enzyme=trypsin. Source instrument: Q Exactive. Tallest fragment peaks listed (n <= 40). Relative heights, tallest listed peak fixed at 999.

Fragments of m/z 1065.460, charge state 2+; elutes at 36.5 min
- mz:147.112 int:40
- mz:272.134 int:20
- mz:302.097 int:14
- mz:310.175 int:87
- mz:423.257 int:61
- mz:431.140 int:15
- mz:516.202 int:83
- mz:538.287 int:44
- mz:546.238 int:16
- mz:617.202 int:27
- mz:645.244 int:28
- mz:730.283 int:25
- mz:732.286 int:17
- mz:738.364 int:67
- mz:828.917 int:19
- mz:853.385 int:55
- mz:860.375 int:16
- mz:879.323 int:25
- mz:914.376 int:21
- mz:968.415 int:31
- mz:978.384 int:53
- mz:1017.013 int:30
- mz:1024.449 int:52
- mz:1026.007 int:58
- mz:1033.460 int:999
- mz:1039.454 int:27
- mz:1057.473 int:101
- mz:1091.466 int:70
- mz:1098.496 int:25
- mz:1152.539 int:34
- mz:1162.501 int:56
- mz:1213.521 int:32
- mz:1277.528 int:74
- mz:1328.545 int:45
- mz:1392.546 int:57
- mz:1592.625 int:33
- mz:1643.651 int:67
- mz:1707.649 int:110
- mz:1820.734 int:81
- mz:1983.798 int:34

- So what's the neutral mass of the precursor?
  The value is 2128.905 Da, the product of (m/z − 1.00728) and 2.

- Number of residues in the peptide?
  Peptide length = 18 residues.

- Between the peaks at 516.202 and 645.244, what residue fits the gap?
  The separation is 129.042, consistent with glutamate (E) at residue mass 129.043.

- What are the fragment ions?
  - y1, 147.112
- y2, 310.175
- y3, 423.257
- y4, 538.287
- y6, 738.364
- y7, 853.385
- y8, 968.415
- y9, 1039.454
- y10, 1152.539
- b2, 272.134
- b4, 516.202
- b5, 645.244
- b6, 732.286
- b7, 879.323
- b8, 978.384
- b9, 1091.466
- b9^2+, 546.238
- b10, 1162.501
- b11, 1277.528
- b12, 1392.546
- b14, 1592.625
- b15, 1707.649
- b16, 1820.734
- b17, 1983.798
- b8-CH4SO, 914.376
- b10-CH4SO, 1098.496
- b11-CH4SO, 1213.521
- b15-CH4SO, 1643.651
- precursor-CH4SO^2+, 1033.460
- int ADD, 302.097
- int DDAE, 431.140

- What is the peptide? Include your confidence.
  - RDEDESM[+15.9949]VLADDAEDLYK - confident

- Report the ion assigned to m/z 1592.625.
  That's b14 at m/z 1592.625, in other words the first 14 residues (RDEDESMVLADDAE), charge 1+.

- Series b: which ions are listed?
  b2, b4, b5, b6, b7, b8, b9, b10, b11, b12, b14, b15, b16 and b17.

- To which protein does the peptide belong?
  SART-1 family protein DOT2 (DOT2, Q9LFE0), residues 477 to 494; it is shared, with other genes numbering 1.

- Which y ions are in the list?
  y1, y2, y3, y4, y6, y7, y8, y9 and y10.